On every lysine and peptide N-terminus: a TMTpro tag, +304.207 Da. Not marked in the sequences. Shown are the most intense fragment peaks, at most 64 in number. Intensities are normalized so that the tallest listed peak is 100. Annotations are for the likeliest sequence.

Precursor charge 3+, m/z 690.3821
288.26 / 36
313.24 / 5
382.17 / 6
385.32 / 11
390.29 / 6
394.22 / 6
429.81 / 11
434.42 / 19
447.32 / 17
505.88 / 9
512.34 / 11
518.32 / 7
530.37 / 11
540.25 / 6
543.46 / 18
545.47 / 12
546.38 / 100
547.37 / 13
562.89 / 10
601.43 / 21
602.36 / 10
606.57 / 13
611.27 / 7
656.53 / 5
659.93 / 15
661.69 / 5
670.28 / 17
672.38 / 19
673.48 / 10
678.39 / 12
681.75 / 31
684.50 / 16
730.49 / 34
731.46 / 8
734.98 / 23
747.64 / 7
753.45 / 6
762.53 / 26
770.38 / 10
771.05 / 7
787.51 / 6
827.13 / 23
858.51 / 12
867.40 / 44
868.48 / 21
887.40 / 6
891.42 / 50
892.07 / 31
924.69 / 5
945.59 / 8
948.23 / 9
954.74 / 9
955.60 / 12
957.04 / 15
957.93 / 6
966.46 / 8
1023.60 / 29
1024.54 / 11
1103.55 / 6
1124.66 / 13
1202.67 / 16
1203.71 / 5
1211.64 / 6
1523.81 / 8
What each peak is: 288.26 -> y2 +LR | 530.37 -> y4 +LE | 601.43 -> y5 +A | 867.40 -> y7 +HE | 434.42 -> y7^2 | 966.46 -> y8 +V | 1023.60 -> y9 +G | 1124.66 -> y10 +T | 562.89 -> y10^2 | 1211.64 -> y11 +S | 606.57 -> y11^2 | 1523.81 -> y15 | 762.53 -> y15^2 | 447.32 -> b2 +AA | 546.38 -> b3 +V | 787.51 -> b6 +PSG | 858.51 -> b7 +A | 429.81 -> b7^2 | 945.59 -> b8 +S | 1103.55 -> b10 +TG | 1202.67 -> b11 +V | 734.98 -> b13^2 +HE | 770.38 -> b14^2 +A | 827.13 -> b15^2 +L | 891.42 -> b16^2 +E | 948.23 -> b17^2 +L | 753.45 -> y15-H2O^2 | 543.46 -> b10-H2O^2 | 518.32 -> a3 | 512.34 -> y9^2 or y4-H2O | 670.28 -> y13^2 or b12^2 | 730.49 -> y6 or b5 | 684.50 -> parent-H2O^3 | 547.37 -> b3 isotope | 602.36 -> y5 isotope | 868.48 -> y7 isotope | 1024.54 -> y9 isotope | 1203.71 -> b11 isotope
ID: AAVPSGASTGVHEALELR
How sure: 0.99
Not ruled out: none in contention
Formula: C83[13C]7H150N24[15N]2O29
Theoretical neutral mass: 2068.1238 Da
Matched intensity: 72%
Bonds covered: 13 of 17
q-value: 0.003
From protein: Enolase (Eno, P15007)
Position in protein: 100-117
Measured neutral mass: 2068.124 Da

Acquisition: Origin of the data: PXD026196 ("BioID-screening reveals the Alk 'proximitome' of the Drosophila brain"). The sample was sourced from Drosophila melanogaster. enzyme=trypsin. The fragmentation method was CID, and the measurements were made on Orbitrap Fusion Lumos. The fragment scans are low resolution (about ±0.5 m/z).